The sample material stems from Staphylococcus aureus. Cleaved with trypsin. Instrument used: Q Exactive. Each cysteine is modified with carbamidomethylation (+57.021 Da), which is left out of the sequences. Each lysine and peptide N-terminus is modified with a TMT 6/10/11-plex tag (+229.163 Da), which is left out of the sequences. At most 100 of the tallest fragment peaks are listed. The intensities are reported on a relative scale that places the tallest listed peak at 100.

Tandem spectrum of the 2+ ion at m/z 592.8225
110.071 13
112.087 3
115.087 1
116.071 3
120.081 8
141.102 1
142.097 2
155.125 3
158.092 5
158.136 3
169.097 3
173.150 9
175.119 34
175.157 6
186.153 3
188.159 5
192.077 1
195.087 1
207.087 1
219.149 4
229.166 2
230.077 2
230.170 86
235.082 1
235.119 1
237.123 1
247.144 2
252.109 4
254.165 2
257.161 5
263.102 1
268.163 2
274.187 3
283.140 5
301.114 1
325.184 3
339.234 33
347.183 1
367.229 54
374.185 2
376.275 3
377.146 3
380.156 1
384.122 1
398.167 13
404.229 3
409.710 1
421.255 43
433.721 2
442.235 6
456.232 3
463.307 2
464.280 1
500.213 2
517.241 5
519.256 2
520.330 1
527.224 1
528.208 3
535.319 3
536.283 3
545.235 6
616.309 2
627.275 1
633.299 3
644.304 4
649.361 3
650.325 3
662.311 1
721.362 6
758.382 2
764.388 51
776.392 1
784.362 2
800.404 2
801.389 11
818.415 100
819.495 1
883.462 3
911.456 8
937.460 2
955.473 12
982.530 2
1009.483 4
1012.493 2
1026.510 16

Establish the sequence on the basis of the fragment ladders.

Taking the precursor at m/z 592.8225 with its charge of 2+, we get a neutral mass of 1183.630 Da.

From a start of water plus a proton (19.018), the y ions read from the C-terminal end:
y1 175.119: +156.101 = R
y2 274.187: +99.068 = V
y3 421.255: +147.068 = F
y4 536.283: +115.028 = D
y5 650.325: +114.042 = N
y6 721.362: +71.037 = A
y7 818.415: +97.053 = P
Gap between the last y ion and the whole peptide (MH+): 366.22 = H with the terminal +229.16

From the N-terminus, the b series, with one proton (1.007) as its origin:
b1 367.229: +366.222 = H with the terminal +229.16
b2 464.280: +97.051 = P
b3 535.319: +71.039 = A
b4 649.361: +114.042 = N
b5 764.388: +115.027 = D
b6 911.456: +147.068 = F
Subtract the last b ion from the whole peptide (MH+, less water): 255.17 = maybe R + V; order not shown

For the matched peptide, HPANDFVR, the calculated mass is 1183.630 Da.

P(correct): 0.99
Interpreted peaks: 175.119 y1; 274.187 y2; 421.255 y3; 536.283 y4; 650.325 y5; 721.362 y6; 818.415 y7; 409.710 y7²⁺; 367.229 b1; 464.280 b2; 535.319 b3; 649.361 b4; 325.184 b4²⁺; 764.388 b5; 911.456 b6; 456.232 b6²⁺; 158.092 y1-NH3; 257.161 y2-NH3; 404.229 y3-NH3; 519.256 y4-NH3; 633.299 y5-NH3; 800.404 y7-H2O; 801.389 y7-NH3; 374.185 b5-NH3²⁺; 339.234 a1; 883.462 a6; 141.102 int PA-CO; 169.097 int PA; 219.149 int FV-CO; 230.077 int ND; 247.144 int FV; 263.102 int DF; 283.140 int PAN; 301.114 int AND; 377.146 int NDF; 398.167 int PAND; 545.235 int PANDF; 644.304 int PANDFV; 110.071 immonium H; 112.087 immonium R-NH3; 120.081 immonium F; 230.170 tag ion